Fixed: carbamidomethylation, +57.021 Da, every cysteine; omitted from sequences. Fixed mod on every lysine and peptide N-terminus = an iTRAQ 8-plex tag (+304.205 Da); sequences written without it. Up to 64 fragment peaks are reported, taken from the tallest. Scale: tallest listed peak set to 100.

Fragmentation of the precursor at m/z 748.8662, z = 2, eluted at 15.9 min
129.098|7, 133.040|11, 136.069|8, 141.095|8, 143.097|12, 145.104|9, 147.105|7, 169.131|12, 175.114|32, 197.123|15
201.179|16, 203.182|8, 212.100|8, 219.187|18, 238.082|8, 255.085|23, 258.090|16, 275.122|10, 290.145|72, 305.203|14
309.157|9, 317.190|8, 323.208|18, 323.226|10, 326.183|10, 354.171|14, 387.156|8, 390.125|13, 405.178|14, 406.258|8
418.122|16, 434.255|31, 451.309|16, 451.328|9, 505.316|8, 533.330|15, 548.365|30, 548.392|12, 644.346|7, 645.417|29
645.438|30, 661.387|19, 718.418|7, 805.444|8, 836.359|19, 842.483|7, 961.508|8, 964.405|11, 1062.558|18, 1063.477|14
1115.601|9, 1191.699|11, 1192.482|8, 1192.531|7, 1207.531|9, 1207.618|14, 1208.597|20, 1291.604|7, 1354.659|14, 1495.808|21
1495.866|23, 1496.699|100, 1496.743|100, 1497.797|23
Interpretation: EVQGWGMN[Deamidated]DR
Confidence: 99%
Runners-up: n/a
Calculated mass: 1495.7032 Da; Precursor mass error: +9.8 ppm; Explained intensity: 20%; Backbone bonds with an ion: 7 of 9; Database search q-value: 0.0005; Observed mass: 1495.718 Da
Annotated peaks:
* 290.145 = y2
* 434.255 = b1
* 836.359 = y7
* 661.387 = b3
* 533.330 = b2
* 405.178 = y3
* 1063.477 = y9
* 964.405 = y8
* 961.508 = b6
* 406.258 = a1
* 718.418 = b4

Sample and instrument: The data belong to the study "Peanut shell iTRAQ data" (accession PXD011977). Sample origin: Arachis hypogaea. Proteins were subjected to digestion with trypsin. Instrument of acquisition: TripleTOF 5600.